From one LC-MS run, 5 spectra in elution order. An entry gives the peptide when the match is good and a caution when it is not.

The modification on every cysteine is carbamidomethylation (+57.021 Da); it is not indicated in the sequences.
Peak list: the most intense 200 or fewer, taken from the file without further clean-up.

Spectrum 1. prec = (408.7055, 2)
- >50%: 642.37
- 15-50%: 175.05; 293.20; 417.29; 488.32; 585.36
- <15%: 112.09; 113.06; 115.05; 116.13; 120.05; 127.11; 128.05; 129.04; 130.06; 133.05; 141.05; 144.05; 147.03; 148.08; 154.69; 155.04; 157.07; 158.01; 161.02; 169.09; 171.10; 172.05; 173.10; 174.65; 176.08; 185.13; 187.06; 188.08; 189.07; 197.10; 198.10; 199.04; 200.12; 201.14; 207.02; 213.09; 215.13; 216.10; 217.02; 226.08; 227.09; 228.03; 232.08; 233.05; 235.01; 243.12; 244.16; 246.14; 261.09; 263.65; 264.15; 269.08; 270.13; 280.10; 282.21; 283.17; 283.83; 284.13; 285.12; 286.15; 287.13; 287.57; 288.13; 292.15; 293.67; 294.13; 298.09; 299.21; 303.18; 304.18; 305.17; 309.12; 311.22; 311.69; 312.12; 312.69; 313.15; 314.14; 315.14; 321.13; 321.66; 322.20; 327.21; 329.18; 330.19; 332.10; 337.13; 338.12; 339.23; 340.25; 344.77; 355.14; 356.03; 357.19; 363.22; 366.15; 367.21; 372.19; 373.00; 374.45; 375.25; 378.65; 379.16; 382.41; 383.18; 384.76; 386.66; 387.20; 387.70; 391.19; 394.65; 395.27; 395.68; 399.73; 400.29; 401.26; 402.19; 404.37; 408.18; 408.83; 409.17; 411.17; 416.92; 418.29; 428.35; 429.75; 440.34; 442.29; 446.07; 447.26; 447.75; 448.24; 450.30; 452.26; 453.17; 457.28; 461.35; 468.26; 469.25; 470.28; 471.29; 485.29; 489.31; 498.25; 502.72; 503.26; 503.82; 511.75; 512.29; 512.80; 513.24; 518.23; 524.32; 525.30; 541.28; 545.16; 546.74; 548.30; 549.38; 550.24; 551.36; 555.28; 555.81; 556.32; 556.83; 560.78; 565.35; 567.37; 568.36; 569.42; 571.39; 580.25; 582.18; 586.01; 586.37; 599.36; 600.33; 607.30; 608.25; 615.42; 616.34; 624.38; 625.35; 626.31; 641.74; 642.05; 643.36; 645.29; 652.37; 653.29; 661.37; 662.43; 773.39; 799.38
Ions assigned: a1 at 147.03; b1 or y1 at 175.05; b2 at 232.08; y5^2 at 293.20; y2 at 304.18; b3-H2O at 311.22; b3-NH3 at 312.12; y6^2 at 321.66; y3 at 417.29; y3 M+1 at 418.29; y4 at 488.32; y4 M+1 at 489.31; y5 at 585.36; y6-NH3 at 625.35; y6-NH3 M+1 at 626.31; y6 at 642.37; y6 M+1 at 643.36
Peptide candidates: {"(carb)-MGPAIER": "highly likely"}
Monoisotopic mass: 815.3960 Da

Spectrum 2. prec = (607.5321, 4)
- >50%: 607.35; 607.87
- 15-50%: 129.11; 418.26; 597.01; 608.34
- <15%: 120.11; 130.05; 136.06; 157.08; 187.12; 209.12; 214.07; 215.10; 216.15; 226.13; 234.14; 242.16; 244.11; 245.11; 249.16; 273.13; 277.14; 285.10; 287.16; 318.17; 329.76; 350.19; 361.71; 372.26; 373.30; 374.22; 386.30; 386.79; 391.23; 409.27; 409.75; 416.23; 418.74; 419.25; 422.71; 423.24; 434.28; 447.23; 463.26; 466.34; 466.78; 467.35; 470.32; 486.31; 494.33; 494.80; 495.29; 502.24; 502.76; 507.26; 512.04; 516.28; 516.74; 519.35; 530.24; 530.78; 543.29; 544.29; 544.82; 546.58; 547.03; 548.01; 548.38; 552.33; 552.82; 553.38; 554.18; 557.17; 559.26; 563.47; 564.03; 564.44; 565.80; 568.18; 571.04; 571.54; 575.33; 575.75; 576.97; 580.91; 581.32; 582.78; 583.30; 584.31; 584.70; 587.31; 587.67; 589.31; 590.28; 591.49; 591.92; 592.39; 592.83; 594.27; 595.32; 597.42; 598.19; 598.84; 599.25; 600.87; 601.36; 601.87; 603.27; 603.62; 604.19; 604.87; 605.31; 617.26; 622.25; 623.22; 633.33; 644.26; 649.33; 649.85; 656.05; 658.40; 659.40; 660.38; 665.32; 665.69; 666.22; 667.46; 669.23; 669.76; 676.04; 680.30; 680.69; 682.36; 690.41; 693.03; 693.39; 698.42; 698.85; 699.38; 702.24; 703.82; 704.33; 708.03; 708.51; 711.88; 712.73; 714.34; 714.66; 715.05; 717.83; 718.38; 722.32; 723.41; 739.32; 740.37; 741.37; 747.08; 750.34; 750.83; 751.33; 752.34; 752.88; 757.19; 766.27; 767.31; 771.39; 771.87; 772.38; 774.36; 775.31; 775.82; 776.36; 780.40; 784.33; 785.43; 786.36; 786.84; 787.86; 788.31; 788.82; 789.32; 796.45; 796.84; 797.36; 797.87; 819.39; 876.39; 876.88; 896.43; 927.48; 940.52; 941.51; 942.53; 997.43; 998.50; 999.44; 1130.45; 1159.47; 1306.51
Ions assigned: imm. F at 120.11; y1-H2O at 129.11; imm. Y at 136.06; b2 at 287.16; y3 at 318.17; y6^2 at 361.71; y7^2 at 418.26; b3 at 434.28; y4 at 447.23; b8^2 at 516.28; b4-H2O at 530.24; b9^2 at 565.80; y5 at 594.27; y5 M+1 at 595.32; precursor-H2O^4 at 603.27; y12^2 at 698.85; y18^3 at 714.66; y6 at 722.32; y6 M+1 at 723.41; b13^2 at 796.84; y16^2 at 940.52; b9 at 1130.45
Peptide candidates: {"(carb)-DKFNECGHVLYADIKM(ox)ENGK": "about even"}

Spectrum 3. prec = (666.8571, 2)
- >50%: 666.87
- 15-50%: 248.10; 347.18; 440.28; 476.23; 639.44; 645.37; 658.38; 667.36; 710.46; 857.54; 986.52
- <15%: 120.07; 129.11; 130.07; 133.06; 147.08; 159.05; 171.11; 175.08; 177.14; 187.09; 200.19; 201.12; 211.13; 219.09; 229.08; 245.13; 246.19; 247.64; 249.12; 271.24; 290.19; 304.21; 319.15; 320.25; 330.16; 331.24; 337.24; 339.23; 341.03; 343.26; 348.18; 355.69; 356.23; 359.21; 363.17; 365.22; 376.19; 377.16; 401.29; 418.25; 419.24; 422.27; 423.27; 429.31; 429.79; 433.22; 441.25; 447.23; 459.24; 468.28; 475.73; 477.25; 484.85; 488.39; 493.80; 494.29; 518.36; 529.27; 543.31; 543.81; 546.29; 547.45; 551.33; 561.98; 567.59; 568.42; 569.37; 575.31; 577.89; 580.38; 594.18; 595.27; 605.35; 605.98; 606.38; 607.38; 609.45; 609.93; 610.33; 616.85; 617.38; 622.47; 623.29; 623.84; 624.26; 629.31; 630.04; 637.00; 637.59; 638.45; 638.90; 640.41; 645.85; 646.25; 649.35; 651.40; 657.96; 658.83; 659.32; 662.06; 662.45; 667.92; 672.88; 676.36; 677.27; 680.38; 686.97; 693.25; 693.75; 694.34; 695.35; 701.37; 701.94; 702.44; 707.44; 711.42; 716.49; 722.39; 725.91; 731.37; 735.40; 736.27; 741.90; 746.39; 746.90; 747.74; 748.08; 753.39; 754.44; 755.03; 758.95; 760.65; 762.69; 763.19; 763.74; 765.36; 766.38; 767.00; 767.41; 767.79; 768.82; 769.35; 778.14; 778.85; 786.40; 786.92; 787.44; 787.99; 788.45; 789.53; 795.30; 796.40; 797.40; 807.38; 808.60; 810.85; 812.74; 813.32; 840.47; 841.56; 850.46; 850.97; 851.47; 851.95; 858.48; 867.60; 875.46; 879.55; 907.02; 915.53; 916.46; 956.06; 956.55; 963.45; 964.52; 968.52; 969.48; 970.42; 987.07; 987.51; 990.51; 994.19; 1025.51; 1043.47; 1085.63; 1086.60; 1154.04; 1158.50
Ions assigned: imm. F at 120.07; y1 at 175.08; y2 at 246.19; b2 at 248.10; a3 at 319.15; y3 at 343.26; b3 at 347.18; y4-H2O at 422.27; y4-NH3 at 423.27; y8^2 at 429.31; y4 at 440.28; y4 M+1 at 441.25; b4 at 476.23; b4 M+1 at 477.25; y9^2 at 493.80; y10^2 at 543.31; y5 at 568.42; y5 M+1 at 569.37; y11^2 at 616.85; y6-NH3 at 622.47; b5 at 623.29; y6 at 639.44; y6 M+1 at 640.41; precursor-NH3^2 at 658.83; b6 at 694.34; b6 M+1 at 695.35; y7 at 710.46; y7 M+1 at 711.42; b7 at 765.36; b7 M+1 at 766.38; y8-NH3 at 840.47; y8 at 857.54; y8 M+1 at 858.48; y9-H2O at 968.52; y9-H2O M+1 at 969.48; y9 at 986.52; y10 at 1085.63; y10 M+1 at 1086.60
Peptide candidates: {"(carb)-GFVEFAAKPPAR": "highly likely"}
Monoisotopic mass: 1331.6986 Da; Protein match: Paraspeckle component 1 (PSPC1, Q8WXF1); Position in protein: 199-210

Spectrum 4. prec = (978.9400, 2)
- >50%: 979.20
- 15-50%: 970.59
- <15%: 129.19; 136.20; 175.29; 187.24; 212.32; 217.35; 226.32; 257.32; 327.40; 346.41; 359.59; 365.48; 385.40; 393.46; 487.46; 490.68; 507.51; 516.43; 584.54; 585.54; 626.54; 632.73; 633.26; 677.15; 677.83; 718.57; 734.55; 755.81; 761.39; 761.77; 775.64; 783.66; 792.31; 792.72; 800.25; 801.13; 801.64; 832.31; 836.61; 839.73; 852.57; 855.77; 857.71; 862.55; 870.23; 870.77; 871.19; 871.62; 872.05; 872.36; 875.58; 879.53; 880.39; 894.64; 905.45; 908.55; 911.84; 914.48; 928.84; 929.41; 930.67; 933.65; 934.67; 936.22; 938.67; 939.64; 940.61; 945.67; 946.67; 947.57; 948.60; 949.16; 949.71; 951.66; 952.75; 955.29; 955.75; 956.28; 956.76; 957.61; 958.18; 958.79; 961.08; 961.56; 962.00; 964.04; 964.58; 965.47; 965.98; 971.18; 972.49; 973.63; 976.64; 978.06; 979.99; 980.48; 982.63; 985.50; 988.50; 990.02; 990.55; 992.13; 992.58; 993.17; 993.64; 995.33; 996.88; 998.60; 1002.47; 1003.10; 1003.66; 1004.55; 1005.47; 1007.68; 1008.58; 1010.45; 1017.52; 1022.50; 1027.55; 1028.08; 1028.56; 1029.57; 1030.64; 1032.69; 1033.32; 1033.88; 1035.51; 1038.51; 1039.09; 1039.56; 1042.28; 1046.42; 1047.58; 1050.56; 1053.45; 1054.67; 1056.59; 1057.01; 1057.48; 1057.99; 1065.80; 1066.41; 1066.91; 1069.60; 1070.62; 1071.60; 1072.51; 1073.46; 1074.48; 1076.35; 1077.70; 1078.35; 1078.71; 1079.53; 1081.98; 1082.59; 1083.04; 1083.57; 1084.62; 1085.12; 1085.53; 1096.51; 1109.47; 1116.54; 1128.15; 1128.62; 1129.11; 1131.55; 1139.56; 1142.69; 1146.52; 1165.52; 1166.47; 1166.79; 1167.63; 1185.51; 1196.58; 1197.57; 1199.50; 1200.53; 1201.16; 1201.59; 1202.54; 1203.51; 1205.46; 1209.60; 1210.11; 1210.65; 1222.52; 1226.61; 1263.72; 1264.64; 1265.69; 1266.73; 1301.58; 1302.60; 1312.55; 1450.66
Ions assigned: y13^2 at 677.15; y10 at 992.58; y12 at 1196.58; y12 M+1 at 1197.57
Peptide candidates: {"(carb)-SIDMDRGFLSGPMGSGMR": "less likely"}

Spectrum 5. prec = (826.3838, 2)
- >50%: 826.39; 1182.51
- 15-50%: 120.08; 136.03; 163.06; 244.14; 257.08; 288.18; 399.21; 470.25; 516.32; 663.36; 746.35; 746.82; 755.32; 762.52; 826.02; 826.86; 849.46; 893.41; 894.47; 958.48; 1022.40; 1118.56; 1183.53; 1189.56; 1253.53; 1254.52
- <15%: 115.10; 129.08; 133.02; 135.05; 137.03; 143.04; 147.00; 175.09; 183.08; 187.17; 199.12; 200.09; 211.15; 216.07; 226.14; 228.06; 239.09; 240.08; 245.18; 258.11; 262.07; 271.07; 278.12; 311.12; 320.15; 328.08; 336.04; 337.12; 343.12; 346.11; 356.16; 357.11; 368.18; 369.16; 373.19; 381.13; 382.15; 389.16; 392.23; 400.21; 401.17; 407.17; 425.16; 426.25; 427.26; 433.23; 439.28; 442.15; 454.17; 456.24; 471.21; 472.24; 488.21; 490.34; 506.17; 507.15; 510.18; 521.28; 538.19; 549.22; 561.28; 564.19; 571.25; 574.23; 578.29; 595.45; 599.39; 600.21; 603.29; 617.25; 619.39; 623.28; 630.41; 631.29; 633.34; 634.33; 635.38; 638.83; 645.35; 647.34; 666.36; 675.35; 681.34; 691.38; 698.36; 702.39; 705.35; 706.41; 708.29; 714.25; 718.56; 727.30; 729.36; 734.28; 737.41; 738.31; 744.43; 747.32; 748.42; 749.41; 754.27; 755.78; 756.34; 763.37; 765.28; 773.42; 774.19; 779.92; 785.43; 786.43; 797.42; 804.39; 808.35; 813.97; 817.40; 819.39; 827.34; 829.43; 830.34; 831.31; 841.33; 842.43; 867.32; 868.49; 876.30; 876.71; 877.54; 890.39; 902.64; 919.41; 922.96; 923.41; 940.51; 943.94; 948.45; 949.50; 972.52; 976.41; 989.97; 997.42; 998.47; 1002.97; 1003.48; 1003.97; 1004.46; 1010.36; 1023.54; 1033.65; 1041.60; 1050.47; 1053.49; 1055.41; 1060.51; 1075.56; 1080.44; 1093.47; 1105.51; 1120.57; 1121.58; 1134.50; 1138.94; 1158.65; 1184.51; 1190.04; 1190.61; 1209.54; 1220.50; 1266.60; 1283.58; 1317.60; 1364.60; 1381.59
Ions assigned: a1 at 115.10; b1 at 143.04; y1 at 175.09; b2 at 271.07; y2 at 288.18; b3-H2O at 381.13; b3-NH3 at 382.15; b3 at 399.21; b3 M+1 at 400.21; b4 at 470.25; b4 M+1 at 471.21; y4 at 516.32; y5-H2O at 645.35; y5 at 663.36; y12^2 at 755.32; y6 at 762.52; y6 M+1 at 763.37; precursor-H2O^2 at 817.40; b7 at 890.39; y7 at 893.41; y7 M+1 at 894.47; y8 at 1022.40; y8 M+1 at 1023.54; y9 at 1182.51; y9 M+1 at 1183.53; y10 at 1253.53; y10 M+1 at 1254.52; b11 at 1364.60; y11 at 1381.59
Peptide candidates: {"(carb)-VQQACEMVM(ox)DILR": "more likely than not", "(carb)-VQQACEM(ox)VMDILR": "less likely"}
These differ only in where the modification sits.
Protein match: Far upstream element-binding protein 2 (KHSRP, Q92945); Position in protein: 292-304

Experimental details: The analysed material came from Homo sapiens. For digestion, trypsin was used. The mass spectrometer used was Orbitrap Fusion Lumos, with HCD as the fragmentation method. Low-resolution MS/MS; allow 0.5 m/z on fragment masses.